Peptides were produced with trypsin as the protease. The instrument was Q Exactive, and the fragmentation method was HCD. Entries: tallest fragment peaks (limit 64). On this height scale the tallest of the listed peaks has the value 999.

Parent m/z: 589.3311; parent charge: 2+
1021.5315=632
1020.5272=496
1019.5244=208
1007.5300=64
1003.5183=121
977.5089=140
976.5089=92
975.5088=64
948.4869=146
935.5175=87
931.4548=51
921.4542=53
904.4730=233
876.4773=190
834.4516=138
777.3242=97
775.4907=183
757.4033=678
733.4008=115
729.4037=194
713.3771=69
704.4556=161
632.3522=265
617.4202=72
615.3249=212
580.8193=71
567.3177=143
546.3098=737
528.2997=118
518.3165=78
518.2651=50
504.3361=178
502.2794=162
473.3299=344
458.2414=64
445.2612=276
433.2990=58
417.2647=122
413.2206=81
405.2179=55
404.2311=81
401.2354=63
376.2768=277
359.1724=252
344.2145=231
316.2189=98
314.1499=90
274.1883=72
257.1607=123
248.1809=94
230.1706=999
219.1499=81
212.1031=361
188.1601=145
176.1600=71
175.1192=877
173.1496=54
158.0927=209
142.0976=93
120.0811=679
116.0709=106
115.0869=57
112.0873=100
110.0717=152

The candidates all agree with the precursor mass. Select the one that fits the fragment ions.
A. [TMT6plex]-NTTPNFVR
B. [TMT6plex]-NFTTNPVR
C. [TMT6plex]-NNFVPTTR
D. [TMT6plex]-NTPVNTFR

Answer: A

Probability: 99%
Fragment assignments: [(230.1706, "cleaved tag"), (175.1192, "y1"), (546.3098, "b3"), (120.0811, "imm. F"), (757.4033, "b5"), (212.1031, "int PN"), (445.2612, "b2"), (632.3522, "y5"), (359.1724, "int PNF"), (904.4730, "b6"), (344.2145, "b1"), (615.3249, "y5-NH3"), (158.0927, "y1-NH3"), (876.4773, "a6"), (834.4516, "y7"), (257.1607, "y2-NH3"), (417.2647, "a2"), (528.2997, "b3-H2O"), (733.4008, "y6"), (112.0873, "imm. R-NH3"), (316.2189, "a1"), (404.2311, "y3-NH3"), (518.3165, "a3"), (274.1883, "y2"), (580.8193, "prec-NH3^2"), (458.2414, "int PNFV")]